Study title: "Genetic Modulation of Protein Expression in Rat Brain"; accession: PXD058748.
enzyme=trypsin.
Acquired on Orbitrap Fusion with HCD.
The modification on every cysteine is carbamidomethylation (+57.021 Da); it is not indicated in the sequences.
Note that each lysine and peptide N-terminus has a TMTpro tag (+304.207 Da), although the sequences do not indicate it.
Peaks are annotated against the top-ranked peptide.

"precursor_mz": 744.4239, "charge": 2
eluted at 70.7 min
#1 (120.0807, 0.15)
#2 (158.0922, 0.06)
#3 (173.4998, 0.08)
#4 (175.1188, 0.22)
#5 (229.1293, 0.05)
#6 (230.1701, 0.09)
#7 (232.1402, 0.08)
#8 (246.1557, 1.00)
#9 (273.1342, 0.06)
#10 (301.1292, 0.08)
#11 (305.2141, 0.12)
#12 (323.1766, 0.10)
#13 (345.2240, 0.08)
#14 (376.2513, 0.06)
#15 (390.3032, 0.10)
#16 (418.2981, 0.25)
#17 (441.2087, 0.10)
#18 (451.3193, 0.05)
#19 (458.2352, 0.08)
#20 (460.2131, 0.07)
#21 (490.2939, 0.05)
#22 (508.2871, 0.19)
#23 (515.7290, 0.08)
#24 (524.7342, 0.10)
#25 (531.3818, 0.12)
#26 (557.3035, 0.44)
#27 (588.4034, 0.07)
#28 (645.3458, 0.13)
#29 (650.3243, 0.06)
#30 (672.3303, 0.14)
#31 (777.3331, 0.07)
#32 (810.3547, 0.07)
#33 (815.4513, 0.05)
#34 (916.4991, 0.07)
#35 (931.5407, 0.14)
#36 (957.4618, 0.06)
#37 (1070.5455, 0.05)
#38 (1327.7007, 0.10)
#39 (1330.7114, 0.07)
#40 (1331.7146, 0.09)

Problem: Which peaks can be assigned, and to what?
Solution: 175.1188 = y1 +R; 246.1557 = y2 +A; 458.2352 = y4 +PD; 557.3035 = y5 +V; 672.3303 = y6 +D; 957.4618 = y9 +GID; 1070.5455 = y10 +I; 418.2981 = b1 +L; 531.3818 = b2 +I; 588.4034 = b3 +G; 931.5407 = b6 +IDD; 158.0922 = y1-NH3; 229.1293 = y2-NH3; 441.2087 = y4-NH3; 390.3032 = a1; 305.2141 = intact tag

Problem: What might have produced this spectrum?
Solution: LIGIDDVPDAR
Probability correct: 99%

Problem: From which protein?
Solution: Disabled homolog 2 (Dab2, O88797), residues 54 to 64.